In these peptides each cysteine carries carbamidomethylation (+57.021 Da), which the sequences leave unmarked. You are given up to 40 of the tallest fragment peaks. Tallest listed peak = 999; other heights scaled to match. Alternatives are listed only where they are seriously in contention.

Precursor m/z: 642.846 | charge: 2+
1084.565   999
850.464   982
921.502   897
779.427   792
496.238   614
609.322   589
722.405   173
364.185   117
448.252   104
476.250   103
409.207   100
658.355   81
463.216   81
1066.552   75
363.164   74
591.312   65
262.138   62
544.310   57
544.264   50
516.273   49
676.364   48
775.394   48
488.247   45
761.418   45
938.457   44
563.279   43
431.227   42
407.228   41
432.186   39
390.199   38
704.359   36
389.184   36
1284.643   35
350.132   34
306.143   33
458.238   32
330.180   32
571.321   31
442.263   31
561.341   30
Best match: TVYAAGILSFDK [very high, 99%]
Modified residues: none | Elemental formula: C60H93N13O18 | Theoretical neutral mass: 1283.6762 Da | Intensity explained: 87% | Bonds covered: 9 of 11 | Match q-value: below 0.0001 | Precursor neutral mass: 1283.677 Da
Peak assignments:
y10 1084.57
y8 850.46
y9 921.50
y7 779.43
y4 496.24
y5 609.32
y6 722.41
b3 364.19
y3 409.21
b7-H2O 658.36
internal-LSFD 463.22
y10-H2O 1066.55
internal-YAAG 363.16
y5-H2O 591.31
y2 262.14
b7 676.36
b5-H2O 488.25
y7-H2O 761.42
b6 563.28
internal-SFD 350.13
internal-YAA 306.14

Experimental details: For digestion, trypsin was used. MS used: timsTOF Pro.